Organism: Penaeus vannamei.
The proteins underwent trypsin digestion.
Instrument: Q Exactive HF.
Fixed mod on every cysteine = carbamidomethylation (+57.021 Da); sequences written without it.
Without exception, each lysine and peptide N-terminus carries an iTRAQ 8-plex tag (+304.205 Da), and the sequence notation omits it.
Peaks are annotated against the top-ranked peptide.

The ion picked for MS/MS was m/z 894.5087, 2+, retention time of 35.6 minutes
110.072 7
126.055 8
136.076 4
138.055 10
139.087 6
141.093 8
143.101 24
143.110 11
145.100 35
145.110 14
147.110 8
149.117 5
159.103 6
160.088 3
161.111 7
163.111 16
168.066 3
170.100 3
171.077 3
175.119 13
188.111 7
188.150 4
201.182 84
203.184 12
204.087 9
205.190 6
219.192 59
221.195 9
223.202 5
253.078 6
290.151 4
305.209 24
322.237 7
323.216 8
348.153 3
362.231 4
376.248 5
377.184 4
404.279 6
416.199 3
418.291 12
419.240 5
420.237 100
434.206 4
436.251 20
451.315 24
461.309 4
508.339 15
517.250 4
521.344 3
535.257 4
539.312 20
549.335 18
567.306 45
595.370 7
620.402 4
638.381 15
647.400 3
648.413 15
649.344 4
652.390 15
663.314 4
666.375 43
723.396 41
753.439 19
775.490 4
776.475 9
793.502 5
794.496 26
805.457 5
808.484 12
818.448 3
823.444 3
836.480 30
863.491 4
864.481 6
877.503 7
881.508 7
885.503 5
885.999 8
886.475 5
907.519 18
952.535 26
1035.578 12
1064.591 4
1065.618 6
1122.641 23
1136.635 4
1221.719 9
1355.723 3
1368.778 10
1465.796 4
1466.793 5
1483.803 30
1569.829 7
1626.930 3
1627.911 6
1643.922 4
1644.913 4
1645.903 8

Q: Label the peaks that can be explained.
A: y1 (451.315) | y2 (508.339) | y3 (595.370) | y4 (652.390) | y5 (753.439) | y7 (952.535) | y8 (1065.618) | y9 (1122.641) | y11 (1368.778) | b1 (420.237) | b2 (567.306) | b3 (666.375) | b4 (723.396) | b5 (836.480) | b6 (907.519) | b7 (1035.578) | y6-18 (863.491) | a2 (539.312) | a3 (638.381) | a5 (808.484) | precursor-18(2+) (885.503) | precursor-17(2+) (885.999) | intact tag (305.209)

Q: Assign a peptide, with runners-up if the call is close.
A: DFVGIAQTGSGK - secure, 99%

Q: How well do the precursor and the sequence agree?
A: The calculated m/z is 894.5092, so the error is -0.6 ppm.

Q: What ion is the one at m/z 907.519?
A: The ion at m/z 907.519 is b6, corresponding to the first 6 residues (DFVGIA), charge 1+.

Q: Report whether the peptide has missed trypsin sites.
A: The peptide contains none.

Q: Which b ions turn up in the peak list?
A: b1, b2, b3, b4, b5, b6 and b7.